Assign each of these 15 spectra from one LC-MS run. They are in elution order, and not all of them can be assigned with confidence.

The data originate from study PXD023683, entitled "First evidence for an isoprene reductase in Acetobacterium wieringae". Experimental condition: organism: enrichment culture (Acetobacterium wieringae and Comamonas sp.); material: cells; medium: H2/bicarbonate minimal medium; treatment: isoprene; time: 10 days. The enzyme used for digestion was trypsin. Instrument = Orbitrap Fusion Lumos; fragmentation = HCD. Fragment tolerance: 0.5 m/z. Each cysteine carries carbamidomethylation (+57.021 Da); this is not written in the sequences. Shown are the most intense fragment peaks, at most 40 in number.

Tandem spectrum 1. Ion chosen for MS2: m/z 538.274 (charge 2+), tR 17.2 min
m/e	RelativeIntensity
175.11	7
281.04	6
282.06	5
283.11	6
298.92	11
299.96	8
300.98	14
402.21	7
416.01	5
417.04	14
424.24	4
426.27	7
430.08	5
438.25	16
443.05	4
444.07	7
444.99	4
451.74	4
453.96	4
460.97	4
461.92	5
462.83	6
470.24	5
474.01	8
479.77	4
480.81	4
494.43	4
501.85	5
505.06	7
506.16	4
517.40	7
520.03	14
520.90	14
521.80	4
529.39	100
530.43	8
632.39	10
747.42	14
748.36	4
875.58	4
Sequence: EAKDN(+0.98)DVKR (confidence 0.98)
Annotated peaks:
175.11 → y1
402.21 → y3
517.40 → y4
632.39 → y5
747.42 → y6
875.58 → y7
438.25 → y7^2
474.01 → y8^2
444.07 → b4
426.27 → b4-H2O
300.98 → a3
529.39 → parent-H2O^2
748.36 → y6 isotope

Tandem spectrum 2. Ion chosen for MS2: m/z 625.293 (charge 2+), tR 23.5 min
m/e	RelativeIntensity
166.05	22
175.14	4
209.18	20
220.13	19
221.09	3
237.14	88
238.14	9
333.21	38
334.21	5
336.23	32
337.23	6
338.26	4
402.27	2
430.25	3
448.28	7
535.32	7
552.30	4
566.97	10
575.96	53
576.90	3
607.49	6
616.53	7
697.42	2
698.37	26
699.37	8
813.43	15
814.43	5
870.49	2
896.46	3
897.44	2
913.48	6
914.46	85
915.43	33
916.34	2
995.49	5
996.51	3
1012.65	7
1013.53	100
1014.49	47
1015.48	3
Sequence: VHVTDYSN(+0.98)ASR (confidence 0.90)
Annotated peaks:
175.14 → y1
333.21 → y3
448.28 → y4
535.32 → y5
698.37 → y6
813.43 → y7
914.46 → y8
1013.53 → y9
575.96 → y10^2
237.14 → b2
336.23 → b3
552.30 → b5
430.25 → y4-H2O
896.46 → y8-H2O
995.49 → y9-H2O
566.97 → y10-H2O^2
220.13 → b2-NH3
697.42 → b6-H2O
209.18 → a2
616.53 → parent-H2O^2
699.37 → y6 isotope
814.43 → y7 isotope
915.43 → y8 isotope
1014.49 → y9 isotope

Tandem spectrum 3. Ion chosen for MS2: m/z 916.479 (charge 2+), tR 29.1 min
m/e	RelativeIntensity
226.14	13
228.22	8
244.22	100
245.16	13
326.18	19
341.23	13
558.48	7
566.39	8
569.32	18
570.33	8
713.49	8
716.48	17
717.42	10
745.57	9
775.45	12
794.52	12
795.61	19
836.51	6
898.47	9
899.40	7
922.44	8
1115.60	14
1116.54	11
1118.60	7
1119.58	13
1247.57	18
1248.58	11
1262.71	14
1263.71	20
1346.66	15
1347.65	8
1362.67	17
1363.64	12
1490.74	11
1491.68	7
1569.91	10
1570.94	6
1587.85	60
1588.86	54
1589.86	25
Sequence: KIVKDETGEDFPLDPK with an M+1 precursor (confidence 0.99)
Annotated peaks:
244.22 → y2
569.32 → y5
716.48 → y6
1118.60 → y10
1247.57 → y11
1362.67 → y12
1490.74 → y13
1589.86 → y14
795.61 → y14^2
713.49 → b6
1115.60 → b10
558.48 → b10^2
1262.71 → b11
1587.85 → b14
794.52 → b14^2
226.14 → y2-H2O
566.39 → b5-H2O
1569.91 → b14-H2O
341.23 → b3 or y3-H2O
570.33 → y5 isotope
717.42 → y6 isotope
1116.54 → b10 isotope
1248.58 → y11 isotope
1363.64 → y12 isotope
1491.68 → y13 isotope
1588.86 → b14 isotope

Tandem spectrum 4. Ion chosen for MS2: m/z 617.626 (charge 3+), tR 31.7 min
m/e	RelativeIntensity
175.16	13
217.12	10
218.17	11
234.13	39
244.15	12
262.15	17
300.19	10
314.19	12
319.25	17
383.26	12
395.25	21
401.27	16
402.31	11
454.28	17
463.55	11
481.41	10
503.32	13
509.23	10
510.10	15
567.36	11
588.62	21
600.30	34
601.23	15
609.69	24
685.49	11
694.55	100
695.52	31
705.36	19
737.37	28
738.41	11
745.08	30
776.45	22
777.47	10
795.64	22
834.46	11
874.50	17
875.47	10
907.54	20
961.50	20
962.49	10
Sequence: NFTTPDTLSHGLGN(+0.98)GYR (confidence 0.95)
Annotated peaks:
175.16 → y1
395.25 → y3
567.36 → y5
737.37 → y7
874.50 → y8
961.50 → y9
481.41 → y9^2
588.62 → y11^2
694.55 → y13^2
463.55 → y13^3
745.08 → y14^2
795.64 → y15^2
262.15 → b2
685.49 → y13-H2O^2
244.15 → b2-H2O
234.13 → a2
738.41 → y7 isotope
875.47 → y8 isotope
962.49 → y9 isotope

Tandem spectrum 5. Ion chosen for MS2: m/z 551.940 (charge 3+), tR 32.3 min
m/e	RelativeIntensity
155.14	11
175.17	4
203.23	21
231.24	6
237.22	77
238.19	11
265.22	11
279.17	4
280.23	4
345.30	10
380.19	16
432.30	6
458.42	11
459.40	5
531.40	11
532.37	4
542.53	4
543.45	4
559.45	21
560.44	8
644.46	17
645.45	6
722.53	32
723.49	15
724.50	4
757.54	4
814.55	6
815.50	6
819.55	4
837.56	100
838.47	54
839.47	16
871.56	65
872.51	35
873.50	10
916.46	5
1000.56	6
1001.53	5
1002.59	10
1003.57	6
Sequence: unknown

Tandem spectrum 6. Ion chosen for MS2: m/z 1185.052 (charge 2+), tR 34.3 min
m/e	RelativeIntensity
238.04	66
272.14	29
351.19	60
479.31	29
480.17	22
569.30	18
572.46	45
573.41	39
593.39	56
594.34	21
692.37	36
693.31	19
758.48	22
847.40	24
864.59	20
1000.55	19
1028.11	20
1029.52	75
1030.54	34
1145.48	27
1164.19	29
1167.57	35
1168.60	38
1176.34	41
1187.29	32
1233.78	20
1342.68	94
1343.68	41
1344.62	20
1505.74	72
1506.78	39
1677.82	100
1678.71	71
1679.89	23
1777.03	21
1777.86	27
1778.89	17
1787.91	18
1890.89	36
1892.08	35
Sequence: (+43.01)-GHIQNVGDYPTDGSWIQGPER (confidence 0.40)
Annotated peaks:
1029.52 → y9
1342.68 → y12
1505.74 → y13
1677.82 → y15
1777.03 → y16
1890.89 → y17
238.04 → b2
351.19 → b3
479.31 → b4
593.39 → b5
692.37 → b6
864.59 → b8
569.30 → y5-NH3
847.40 → b8-NH3
1176.34 → parent-H2O^2
594.34 → b5 isotope
693.31 → b6 isotope
1030.54 → y9 isotope
1343.68 → y12 isotope
1506.78 → y13 isotope
1678.71 → y15 isotope
1777.86 → y16 isotope
1892.08 → y17 isotope

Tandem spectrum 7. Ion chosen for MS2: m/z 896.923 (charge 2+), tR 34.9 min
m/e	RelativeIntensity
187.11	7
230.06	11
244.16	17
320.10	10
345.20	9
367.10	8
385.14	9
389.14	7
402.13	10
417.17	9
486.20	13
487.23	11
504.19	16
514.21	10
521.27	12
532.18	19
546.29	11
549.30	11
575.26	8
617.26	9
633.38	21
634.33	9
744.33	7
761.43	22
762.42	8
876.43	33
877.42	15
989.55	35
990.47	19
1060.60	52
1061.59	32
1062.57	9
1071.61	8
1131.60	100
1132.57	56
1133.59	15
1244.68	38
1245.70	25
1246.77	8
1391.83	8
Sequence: NDN(+0.98)GFIAALDQSGGSTPK (confidence 0.95)
Annotated peaks:
244.16 → y2
546.29 → y6
633.38 → y7
761.43 → y8
876.43 → y9
989.55 → y10
1060.60 → y11
1131.60 → y12
1244.68 → y13
1391.83 → y14
230.06 → b2
402.13 → b4
549.30 → b5
744.33 → y8-NH3
385.14 → b4-NH3
532.18 → b5-NH3
521.27 → a5
345.20 → y3 or b3
762.42 → y8 isotope
877.42 → y9 isotope
990.47 → y10 isotope
1061.59 → y11 isotope
1132.57 → y12 isotope
1245.70 → y13 isotope

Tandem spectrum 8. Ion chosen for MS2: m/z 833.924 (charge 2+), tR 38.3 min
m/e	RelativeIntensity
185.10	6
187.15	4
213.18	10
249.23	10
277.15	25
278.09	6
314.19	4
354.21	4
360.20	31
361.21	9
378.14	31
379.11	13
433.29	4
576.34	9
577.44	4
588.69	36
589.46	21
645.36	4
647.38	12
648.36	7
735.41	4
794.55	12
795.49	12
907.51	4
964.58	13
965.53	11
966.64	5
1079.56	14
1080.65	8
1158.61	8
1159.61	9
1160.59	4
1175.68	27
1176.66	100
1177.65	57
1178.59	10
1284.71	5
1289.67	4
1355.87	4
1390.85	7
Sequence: FETLPN(+0.98)GLFAGSISGR (confidence 0.90)
Annotated peaks:
576.34 → y6
647.38 → y7
794.55 → y8
907.51 → y9
964.58 → y10
1079.56 → y11
1176.66 → y12
588.69 → y12^2
1289.67 → y13
645.36 → y13^2
1390.85 → y14
277.15 → b2
378.14 → b3
1158.61 → y12-H2O
1159.61 → y12-NH3
360.20 → b3-H2O
249.23 → a2
361.21 → b3-H2O isotope
577.44 → y6 isotope
1080.65 → y11 isotope
1160.59 → y12-NH3 isotope
1177.65 → y12 isotope

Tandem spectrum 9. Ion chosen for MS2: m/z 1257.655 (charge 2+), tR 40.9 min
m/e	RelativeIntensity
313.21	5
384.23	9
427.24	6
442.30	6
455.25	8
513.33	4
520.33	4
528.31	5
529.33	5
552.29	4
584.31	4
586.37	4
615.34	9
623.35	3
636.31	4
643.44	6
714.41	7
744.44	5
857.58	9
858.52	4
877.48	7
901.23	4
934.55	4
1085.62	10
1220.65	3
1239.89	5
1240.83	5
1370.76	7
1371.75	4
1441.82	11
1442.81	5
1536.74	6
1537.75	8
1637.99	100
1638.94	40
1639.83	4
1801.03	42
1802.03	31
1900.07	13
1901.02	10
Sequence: ALQAACVYPVAN(+0.98)GIEVLTNSPAVR (confidence 0.90)
Annotated peaks:
442.30 → y4
529.33 → y5
643.44 → y6
744.44 → y7
857.58 → y8
1085.62 → y10
1370.76 → y13
1441.82 → y14
1637.99 → y16
1801.03 → y17
901.23 → y17^2
1900.07 → y18
313.21 → b3
384.23 → b4
455.25 → b5
615.34 → b6
714.41 → b7
877.48 → b8
427.24 → a5
858.52 → y8 isotope
1371.75 → y13 isotope
1442.81 → y14 isotope
1638.94 → y16 isotope
1802.03 → y17 isotope
1901.02 → y18 isotope

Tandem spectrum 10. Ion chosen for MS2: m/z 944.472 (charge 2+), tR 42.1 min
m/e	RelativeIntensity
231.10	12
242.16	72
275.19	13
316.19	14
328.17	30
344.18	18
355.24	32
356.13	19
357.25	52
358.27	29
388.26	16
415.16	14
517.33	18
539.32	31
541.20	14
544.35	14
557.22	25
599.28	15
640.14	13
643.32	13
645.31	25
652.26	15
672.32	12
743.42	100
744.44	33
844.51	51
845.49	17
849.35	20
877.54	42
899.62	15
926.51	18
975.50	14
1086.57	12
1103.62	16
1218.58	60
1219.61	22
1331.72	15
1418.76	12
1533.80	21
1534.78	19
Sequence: (+43.01)-VVIDSLDQMTPEELQK (confidence 0.75)
Annotated peaks:
275.19 → y2
388.26 → y3
517.33 → y4
743.42 → y6
844.51 → y7
975.50 → y8
1103.62 → y9
1218.58 → y10
1331.72 → y11
1418.76 → y12
1533.80 → y13
242.16 → b2
355.24 → b3
557.22 → b5
1086.57 → y9-NH3
539.32 → b5-H2O
652.26 → b6-H2O
744.44 → y6 isotope
845.49 → y7 isotope
1219.61 → y10 isotope
1534.78 → y13 isotope

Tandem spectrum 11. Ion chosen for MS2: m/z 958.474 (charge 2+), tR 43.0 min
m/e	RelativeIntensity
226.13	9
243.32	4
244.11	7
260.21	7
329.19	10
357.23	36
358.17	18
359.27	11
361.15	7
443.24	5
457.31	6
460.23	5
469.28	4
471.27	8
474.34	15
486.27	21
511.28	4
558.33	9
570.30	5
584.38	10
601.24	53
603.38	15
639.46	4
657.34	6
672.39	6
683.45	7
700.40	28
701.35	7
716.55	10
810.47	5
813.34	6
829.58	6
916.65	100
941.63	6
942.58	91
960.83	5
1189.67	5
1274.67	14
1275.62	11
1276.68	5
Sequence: DVNLSLPSGFYFLDGSGK (confidence 0.40); alternatively EKDLITQDGSDRTPQGR (confidence 0.15)
Different peptides fit this precursor.
Annotated peaks under the best match:
1274.67 → y12
329.19 → b3
558.33 → y6-H2O
511.28 → b5-H2O
1275.62 → y12 isotope

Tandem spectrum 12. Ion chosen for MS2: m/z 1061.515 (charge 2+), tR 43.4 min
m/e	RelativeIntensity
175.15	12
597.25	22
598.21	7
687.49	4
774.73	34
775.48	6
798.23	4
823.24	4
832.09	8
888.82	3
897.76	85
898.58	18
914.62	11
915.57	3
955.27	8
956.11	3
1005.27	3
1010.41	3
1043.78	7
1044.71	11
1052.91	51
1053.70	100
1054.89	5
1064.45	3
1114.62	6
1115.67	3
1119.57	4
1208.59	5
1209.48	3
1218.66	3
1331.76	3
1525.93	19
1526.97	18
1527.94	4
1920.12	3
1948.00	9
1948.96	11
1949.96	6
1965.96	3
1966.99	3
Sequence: NVDMDAQLVAENIAAQLER + a sodium ion in place of a proton (+21.982 Da) (site open) (confidence 0.40)
Annotated peaks:
175.15 → y1
687.49 → y6
914.62 → y8
1043.78 → y9
1114.62 → y10
1525.93 → y14
955.27 → y17^2
597.25 → b5
1208.59 → b11
1948.00 → b18
1920.12 → a18
1052.91 → parent-H2O^2
598.21 → b5 isotope
915.57 → y8 isotope
1115.67 → y10 isotope
1209.48 → b11 isotope
1526.97 → y14 isotope
1948.96 → b18 isotope

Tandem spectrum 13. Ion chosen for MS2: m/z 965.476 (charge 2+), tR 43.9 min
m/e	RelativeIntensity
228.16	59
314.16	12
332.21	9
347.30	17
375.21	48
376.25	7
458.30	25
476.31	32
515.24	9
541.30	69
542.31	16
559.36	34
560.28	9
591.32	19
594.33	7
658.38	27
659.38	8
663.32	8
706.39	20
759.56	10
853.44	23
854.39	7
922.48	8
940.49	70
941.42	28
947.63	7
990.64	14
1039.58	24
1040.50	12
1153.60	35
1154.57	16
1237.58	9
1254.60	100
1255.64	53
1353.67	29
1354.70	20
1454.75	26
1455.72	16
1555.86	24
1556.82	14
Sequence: (+43.01)-ALFTTVTNVSFDDESIK (confidence 0.75)
Annotated peaks:
591.32 → y5
706.39 → y6
853.44 → y7
940.49 → y8
1039.58 → y9
1153.60 → y10
1254.60 → y11
1353.67 → y12
1555.86 → y14
228.16 → b2
375.21 → b3
990.64 → b9
922.48 → y8-H2O
1237.58 → y11-NH3
559.36 → b5-H2O
658.38 → b6-H2O
759.56 → b7-H2O
347.30 → y3 or a3
458.30 → b4-H2O or y4-H2O
476.31 → y4 or b4
1454.75 → y13 or b13
376.25 → b3 isotope
560.28 → b5-H2O isotope
659.38 → b6-H2O isotope
854.39 → y7 isotope
941.42 → y8 isotope
1040.50 → y9 isotope
1154.57 → y10 isotope
1255.64 → y11 isotope
1354.70 → y12 isotope
1556.82 → y14 isotope

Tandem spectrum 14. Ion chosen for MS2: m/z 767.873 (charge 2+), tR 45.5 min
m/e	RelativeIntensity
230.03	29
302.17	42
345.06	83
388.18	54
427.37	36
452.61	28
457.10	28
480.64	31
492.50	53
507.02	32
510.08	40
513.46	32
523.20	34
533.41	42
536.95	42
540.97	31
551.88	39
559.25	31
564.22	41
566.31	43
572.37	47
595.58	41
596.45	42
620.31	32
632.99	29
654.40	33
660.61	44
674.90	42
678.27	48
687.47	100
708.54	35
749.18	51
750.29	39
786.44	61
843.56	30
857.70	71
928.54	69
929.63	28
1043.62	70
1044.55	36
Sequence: (+43.01)-ADDFDAAVDALLQK (confidence 0.55)
Annotated peaks:
388.18 → y3
572.37 → y5
687.47 → y6
786.44 → y7
857.70 → y8
928.54 → y9
1043.62 → y10
230.03 → b2
345.06 → b3
678.27 → b6
749.18 → b7
929.63 → y9 isotope
1044.55 → y10 isotope

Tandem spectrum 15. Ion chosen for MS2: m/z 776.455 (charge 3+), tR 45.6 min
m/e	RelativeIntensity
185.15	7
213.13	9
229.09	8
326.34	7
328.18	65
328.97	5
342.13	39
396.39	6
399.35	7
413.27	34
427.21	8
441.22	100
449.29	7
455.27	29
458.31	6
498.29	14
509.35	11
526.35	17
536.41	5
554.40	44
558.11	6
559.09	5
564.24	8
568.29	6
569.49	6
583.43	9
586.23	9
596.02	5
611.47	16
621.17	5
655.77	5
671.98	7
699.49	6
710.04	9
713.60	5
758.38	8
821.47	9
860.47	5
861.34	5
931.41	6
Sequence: VITLATGRTLARTIVADWLTR (confidence 0.30)
Annotated peaks:
860.47 → y7
758.38 → y13^2
213.13 → b2
427.21 → b4
498.29 → b5
185.15 → a2